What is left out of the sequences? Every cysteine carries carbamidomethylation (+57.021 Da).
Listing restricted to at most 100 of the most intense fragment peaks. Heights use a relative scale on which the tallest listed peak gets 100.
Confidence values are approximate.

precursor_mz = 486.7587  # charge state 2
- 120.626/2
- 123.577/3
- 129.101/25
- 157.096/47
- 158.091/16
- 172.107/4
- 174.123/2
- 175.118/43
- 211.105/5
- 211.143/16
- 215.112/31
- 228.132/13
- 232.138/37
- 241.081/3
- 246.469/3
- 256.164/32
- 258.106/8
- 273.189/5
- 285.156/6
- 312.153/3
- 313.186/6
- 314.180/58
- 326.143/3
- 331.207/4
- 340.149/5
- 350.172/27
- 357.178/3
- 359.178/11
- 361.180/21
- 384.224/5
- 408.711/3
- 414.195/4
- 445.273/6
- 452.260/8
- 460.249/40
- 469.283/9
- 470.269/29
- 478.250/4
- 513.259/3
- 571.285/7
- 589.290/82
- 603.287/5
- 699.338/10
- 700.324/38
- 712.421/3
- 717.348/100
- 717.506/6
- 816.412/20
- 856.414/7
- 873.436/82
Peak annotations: none
Match: none found
Neutral mass: 971.503 Da

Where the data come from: The proteins underwent trypsin digestion. Mass spectrometer Orbitrap Exploris 480, fragmentation HCD.